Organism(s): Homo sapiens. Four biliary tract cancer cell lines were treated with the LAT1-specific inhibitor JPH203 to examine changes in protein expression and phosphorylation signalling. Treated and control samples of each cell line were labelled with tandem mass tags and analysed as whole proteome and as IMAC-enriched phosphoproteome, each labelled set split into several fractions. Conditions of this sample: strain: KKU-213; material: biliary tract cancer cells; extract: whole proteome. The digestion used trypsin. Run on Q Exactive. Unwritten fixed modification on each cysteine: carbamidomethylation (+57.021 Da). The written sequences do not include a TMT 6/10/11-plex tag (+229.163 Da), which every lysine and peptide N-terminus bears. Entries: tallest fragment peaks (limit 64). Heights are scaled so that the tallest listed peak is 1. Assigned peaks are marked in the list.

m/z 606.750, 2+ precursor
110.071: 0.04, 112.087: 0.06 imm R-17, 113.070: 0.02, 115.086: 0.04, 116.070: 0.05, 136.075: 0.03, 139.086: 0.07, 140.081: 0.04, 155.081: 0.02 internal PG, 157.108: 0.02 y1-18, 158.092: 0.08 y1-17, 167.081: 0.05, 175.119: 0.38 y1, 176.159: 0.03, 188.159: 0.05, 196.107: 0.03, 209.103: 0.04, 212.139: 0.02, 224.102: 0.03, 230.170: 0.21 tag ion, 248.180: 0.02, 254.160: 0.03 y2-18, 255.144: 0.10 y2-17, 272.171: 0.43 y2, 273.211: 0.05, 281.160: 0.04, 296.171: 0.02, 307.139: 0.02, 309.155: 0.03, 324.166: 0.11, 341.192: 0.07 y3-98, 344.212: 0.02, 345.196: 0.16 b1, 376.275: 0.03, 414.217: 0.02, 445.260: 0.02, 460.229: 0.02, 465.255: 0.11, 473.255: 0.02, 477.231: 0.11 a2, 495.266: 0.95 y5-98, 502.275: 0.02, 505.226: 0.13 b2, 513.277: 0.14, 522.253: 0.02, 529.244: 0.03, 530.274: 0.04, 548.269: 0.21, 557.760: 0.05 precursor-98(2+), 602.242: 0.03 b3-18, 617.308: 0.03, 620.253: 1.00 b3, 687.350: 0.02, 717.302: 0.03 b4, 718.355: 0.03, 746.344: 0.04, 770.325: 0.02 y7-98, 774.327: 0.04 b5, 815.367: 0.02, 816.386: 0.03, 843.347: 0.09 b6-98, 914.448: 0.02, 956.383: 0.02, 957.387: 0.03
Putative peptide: DCDPGS(+79.97)PR
P(correct): 0.99
Bond coverage: 7 of 7
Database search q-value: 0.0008
Organism: Homo sapiens
Precursor neutral mass: 1211.485 Da
Residues whose order the peaks leave open: none